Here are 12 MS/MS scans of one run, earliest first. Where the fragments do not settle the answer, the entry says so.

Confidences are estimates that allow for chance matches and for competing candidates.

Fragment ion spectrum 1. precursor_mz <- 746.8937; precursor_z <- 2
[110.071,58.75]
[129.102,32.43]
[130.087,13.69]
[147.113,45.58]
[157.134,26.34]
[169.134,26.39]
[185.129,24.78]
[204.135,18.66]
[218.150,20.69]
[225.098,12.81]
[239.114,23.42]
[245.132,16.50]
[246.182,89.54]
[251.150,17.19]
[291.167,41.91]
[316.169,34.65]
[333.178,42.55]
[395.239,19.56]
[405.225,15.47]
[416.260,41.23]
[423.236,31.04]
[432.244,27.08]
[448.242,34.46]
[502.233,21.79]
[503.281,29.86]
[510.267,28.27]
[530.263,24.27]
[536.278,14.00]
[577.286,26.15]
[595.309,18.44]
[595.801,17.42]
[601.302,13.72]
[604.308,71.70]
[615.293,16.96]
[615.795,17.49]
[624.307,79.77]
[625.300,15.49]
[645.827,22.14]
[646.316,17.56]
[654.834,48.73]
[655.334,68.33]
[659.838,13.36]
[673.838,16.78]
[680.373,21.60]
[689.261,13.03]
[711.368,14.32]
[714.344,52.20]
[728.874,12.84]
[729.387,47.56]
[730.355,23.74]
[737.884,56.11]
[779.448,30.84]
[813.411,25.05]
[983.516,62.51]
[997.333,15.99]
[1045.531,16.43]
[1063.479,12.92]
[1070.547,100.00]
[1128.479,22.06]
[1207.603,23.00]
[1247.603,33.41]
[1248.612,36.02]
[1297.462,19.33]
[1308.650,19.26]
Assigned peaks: no ion series assigned
Interpretation: unassigned

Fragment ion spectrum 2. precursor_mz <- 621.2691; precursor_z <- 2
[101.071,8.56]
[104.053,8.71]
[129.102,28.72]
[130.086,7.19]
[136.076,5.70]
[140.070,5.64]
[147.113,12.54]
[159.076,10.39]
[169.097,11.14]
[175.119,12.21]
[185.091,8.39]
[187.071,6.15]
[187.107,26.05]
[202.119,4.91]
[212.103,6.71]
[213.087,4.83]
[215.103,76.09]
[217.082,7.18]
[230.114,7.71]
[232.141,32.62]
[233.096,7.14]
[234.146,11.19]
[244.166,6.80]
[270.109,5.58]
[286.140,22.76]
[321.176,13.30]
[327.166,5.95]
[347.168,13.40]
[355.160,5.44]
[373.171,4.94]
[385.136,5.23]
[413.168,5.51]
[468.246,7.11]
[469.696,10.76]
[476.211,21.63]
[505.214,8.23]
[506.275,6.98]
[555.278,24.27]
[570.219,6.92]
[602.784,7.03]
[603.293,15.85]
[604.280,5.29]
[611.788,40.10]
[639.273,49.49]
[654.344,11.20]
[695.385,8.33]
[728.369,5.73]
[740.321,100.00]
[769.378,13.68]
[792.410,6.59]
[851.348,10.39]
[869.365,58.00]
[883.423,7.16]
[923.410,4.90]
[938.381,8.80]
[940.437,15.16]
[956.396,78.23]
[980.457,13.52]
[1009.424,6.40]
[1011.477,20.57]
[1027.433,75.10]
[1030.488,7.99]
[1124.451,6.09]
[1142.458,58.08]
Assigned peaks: no ion series assigned
Interpretation: unknown
Seems to contain ions of: QTAGNDVSFSSK, 2+, precursor 620.79. Ions: y1 147.113, b2 230.114, y2 234.146, y3 321.176, y4 468.246, y5 555.278, y6 654.344, y7 769.378, y9 940.437, y10 1011.477

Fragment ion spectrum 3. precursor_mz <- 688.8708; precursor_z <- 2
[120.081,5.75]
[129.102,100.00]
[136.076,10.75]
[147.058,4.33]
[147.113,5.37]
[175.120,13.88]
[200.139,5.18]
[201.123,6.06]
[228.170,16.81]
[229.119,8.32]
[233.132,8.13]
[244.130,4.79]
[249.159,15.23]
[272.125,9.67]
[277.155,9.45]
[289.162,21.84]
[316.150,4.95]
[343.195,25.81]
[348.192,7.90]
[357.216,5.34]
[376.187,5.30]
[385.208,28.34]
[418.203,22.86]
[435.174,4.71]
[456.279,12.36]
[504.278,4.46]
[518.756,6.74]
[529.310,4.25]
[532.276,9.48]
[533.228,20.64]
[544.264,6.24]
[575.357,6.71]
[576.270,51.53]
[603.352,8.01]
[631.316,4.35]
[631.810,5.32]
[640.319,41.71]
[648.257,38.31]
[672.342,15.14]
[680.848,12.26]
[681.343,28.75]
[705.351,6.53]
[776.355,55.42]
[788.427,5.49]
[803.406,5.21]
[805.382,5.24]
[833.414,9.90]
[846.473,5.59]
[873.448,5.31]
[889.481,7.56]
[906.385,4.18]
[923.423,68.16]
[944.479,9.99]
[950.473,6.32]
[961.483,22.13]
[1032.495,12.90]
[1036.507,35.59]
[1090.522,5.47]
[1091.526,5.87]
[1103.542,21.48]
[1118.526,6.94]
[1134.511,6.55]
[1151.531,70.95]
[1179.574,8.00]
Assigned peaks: no ion series assigned
Interpretation: unknown

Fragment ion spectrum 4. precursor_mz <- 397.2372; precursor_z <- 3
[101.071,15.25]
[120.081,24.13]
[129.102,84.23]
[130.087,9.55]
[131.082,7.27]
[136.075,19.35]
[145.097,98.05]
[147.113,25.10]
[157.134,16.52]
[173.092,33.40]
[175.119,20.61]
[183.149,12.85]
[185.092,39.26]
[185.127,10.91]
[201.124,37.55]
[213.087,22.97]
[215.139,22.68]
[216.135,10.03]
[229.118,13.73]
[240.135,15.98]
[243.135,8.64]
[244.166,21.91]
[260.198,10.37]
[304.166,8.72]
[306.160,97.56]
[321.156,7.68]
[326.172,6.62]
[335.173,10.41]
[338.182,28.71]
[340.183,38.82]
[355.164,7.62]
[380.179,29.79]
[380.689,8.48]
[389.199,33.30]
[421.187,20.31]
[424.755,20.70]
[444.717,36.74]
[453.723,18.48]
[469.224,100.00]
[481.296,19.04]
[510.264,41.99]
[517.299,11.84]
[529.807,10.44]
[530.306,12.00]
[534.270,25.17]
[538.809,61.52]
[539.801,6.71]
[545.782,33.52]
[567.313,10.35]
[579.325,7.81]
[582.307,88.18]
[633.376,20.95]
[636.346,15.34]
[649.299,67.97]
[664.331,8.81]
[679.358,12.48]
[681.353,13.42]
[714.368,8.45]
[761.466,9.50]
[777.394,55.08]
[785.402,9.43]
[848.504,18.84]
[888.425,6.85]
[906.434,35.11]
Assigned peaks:
y1-H2O 129.102
y9++ 538.809
a2 201.124
y1 147.113
imm(F) 120.081
y2 244.166
y5 633.376
y7++ 424.755
y8++ 481.296
y7 848.504
b2 229.118
y9-H2O++ 13C 530.306
y9-H2O++ 529.807
y1-NH3 130.087
y6 761.466
Interpretation: IDLSKFNKPK
Match confidence: almost certain
Chemical formula: C55H92N14O15
Intensity explained: 23%
Backbone bonds with an ion: 7 of 9
Source protein: Translation initiation factor IF-2 (infB, F0RCH9)
Another precursor seems to contribute: TALEKDIDMR, 3+, precursor 397.87. Ions: b2 173.092, y1 175.119, y2 306.160, y3 421.187, y4 534.270, y5 649.299, y6 777.394, y7 906.434

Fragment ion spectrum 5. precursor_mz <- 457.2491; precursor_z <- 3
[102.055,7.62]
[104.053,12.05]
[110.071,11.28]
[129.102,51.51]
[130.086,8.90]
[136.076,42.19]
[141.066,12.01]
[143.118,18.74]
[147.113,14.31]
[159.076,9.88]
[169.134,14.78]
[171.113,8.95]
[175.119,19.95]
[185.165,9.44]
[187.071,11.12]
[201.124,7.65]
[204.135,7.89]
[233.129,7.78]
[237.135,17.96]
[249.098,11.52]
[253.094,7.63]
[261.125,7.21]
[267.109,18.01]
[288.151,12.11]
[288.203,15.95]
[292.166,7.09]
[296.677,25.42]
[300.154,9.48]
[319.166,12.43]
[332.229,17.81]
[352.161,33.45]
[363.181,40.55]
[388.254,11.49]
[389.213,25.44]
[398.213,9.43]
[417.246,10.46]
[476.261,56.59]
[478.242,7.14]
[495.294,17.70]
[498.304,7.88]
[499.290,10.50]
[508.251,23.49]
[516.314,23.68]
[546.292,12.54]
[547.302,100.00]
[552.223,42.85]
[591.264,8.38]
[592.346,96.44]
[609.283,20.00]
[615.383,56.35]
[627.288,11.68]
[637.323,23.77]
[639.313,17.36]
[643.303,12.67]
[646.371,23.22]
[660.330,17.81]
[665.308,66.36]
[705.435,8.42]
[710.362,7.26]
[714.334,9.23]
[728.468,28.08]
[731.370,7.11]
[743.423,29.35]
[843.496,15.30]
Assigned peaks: no ion series assigned
Interpretation: unknown
Seems to contain ions of: EHTKMPVALGMR, 3+, precursor 457.24. Ions: y1 175.119, b2 267.109, y3 363.181, y4 476.261, y5 547.302, b5 627.288, y6 646.371, y7 743.423

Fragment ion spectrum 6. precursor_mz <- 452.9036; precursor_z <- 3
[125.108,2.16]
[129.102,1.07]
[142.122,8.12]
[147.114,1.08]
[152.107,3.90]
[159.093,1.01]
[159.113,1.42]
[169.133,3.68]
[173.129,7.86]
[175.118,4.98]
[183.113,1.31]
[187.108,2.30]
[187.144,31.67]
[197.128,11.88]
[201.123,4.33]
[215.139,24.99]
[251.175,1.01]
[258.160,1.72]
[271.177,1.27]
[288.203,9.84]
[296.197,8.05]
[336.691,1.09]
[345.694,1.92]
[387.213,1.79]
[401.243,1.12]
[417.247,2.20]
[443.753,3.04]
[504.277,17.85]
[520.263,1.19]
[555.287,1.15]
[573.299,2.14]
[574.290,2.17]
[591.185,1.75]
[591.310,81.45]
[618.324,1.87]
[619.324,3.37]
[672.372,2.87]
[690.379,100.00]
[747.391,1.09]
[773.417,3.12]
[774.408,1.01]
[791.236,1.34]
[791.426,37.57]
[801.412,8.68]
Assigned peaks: no ion series assigned
Interpretation: no confident match
Seems to contain ions of: LTVSSELR, 2+, precursor 452.76. Ions: y1 175.118, b2 215.139, y2 288.203, b4 401.243, y3 417.247, y4 504.277, y5 591.310, y6 690.379, y7 791.426

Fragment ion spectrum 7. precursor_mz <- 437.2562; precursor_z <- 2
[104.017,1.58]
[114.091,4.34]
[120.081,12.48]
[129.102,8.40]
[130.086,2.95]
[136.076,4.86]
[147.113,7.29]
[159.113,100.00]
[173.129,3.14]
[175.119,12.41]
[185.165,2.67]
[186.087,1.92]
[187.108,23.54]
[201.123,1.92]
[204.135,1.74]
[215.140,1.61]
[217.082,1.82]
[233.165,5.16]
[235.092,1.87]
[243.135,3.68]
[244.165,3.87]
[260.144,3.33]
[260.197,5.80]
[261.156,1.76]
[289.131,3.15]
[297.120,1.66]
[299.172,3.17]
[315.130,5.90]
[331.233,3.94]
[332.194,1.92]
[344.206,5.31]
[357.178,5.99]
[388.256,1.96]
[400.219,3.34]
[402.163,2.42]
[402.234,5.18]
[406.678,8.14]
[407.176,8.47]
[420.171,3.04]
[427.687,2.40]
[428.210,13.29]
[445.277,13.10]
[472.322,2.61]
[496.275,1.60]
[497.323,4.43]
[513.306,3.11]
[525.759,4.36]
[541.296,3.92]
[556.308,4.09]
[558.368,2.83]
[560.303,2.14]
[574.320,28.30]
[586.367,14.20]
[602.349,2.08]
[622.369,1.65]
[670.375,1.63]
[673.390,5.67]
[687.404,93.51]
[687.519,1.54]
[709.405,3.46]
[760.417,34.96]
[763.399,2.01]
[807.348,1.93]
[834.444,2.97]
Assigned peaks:
a2 159.113
y6 687.404
y5 574.320
b2 187.108
y4 445.277
y1-H2O 129.102
y1 147.113
internal IEN 357.178
internal ENA 315.130
y2 260.197
y6++ 344.206
y5-H2O 556.308
y3 331.233
internal IE 243.135
internal NAL 299.172
y1-NH3 130.086
internal NA 186.087
internal ENA-H2O 297.120
y6-NH3 670.375
internal IE-CO 215.140
Interpretation: SVIENALK
Match confidence: almost certain
Chemical formula: C38H68N10O13
Intensity explained: 60%
Backbone bonds with an ion: 6 of 7
Source protein: ATPase AAA-2 domain protein (Celly_2413, F0RHG4)

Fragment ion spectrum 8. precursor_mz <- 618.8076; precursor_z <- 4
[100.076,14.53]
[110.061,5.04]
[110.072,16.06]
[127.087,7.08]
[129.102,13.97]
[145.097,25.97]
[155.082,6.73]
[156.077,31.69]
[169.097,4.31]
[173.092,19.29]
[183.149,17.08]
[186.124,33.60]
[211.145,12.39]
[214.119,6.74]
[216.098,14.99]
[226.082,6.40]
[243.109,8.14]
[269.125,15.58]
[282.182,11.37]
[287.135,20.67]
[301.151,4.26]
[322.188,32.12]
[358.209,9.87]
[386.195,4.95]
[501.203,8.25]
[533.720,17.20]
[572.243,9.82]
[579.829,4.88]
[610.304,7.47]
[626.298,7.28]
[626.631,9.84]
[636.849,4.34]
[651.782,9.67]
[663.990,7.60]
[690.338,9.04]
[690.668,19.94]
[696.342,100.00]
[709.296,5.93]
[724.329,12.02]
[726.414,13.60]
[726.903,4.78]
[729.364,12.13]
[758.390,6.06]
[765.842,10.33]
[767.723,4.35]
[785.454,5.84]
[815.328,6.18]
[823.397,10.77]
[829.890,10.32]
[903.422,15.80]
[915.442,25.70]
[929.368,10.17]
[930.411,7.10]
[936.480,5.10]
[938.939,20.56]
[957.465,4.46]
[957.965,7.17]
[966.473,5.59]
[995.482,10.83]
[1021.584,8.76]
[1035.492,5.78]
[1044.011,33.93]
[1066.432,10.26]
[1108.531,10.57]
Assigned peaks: no ion series assigned
Interpretation: none found

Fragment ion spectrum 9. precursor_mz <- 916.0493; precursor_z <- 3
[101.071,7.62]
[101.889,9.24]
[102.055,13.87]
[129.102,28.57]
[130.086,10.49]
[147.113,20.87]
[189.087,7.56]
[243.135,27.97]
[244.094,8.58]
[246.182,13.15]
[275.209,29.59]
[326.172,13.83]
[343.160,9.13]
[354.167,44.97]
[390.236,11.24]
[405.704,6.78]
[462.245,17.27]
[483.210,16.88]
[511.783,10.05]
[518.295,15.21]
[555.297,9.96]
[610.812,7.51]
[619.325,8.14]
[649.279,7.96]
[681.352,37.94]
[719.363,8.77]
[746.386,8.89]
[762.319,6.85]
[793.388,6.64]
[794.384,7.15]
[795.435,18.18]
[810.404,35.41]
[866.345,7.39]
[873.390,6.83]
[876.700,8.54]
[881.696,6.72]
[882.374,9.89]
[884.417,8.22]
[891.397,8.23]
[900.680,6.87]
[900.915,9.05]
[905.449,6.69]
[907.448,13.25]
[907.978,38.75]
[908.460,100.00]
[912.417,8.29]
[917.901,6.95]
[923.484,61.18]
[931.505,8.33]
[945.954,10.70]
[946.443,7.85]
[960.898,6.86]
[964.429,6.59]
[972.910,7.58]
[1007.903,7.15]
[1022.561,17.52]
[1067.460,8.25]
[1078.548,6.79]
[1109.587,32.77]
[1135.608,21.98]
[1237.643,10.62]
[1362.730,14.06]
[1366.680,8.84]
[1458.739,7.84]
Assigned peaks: no ion series assigned
Interpretation: none found

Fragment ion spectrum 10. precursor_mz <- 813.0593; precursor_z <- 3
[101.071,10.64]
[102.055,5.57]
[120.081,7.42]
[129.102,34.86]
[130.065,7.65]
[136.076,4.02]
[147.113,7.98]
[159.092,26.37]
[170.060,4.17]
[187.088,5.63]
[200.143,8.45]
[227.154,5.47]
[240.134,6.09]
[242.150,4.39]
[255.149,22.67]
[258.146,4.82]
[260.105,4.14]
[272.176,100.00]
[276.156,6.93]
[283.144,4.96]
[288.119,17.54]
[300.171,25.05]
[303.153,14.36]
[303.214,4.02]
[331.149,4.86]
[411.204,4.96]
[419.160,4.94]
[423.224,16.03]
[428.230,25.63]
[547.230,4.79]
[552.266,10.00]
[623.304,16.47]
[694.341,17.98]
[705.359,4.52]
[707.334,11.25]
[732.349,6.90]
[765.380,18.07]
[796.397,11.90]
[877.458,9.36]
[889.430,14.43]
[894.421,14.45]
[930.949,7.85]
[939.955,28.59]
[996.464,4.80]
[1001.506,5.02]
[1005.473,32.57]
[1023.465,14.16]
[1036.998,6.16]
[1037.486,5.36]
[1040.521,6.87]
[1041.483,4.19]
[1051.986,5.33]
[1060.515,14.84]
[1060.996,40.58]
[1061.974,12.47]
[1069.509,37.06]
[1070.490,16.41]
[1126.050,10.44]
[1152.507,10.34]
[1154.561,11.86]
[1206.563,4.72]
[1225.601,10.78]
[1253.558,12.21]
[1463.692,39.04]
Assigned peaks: no ion series assigned
Interpretation: no reliable match

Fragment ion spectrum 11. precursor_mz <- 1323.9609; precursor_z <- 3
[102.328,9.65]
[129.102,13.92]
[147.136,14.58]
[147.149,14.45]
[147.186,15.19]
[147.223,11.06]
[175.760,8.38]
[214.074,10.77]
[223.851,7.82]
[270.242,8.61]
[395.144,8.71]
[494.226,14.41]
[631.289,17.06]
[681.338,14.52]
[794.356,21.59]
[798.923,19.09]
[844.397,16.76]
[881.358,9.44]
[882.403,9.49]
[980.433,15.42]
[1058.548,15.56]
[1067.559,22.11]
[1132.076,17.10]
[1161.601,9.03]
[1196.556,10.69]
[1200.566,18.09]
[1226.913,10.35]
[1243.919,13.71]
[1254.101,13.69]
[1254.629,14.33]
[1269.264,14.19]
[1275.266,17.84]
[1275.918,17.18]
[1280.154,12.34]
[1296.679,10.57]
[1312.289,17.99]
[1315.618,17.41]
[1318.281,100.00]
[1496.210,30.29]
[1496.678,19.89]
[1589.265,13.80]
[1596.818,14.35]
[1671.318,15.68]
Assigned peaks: no ion series assigned
Interpretation: none found

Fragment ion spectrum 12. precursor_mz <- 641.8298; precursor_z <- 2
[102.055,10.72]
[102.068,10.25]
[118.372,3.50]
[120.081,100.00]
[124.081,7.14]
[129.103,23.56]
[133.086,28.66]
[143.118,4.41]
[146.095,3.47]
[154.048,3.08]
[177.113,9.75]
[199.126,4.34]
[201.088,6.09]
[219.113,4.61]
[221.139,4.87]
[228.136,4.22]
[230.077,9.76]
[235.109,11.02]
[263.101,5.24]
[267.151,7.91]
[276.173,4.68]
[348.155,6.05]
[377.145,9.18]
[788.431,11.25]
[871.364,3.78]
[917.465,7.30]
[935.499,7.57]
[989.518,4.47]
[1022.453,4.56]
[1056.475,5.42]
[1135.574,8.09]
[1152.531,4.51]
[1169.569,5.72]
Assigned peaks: no ion series assigned
Interpretation: no confident match

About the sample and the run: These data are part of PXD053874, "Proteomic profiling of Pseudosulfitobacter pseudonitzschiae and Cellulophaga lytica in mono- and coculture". Species in the dataset: Cellulophaga lytica and Pseudosulfitobacter pseudonitzschiae. Conditions of this sample: material: cells from agar colonies; medium: RMAR agar (1.2% agar). Cleavage enzyme: trypsin. Note that the data were acquired on Orbitrap Exploris 480 with HCD fragmentation.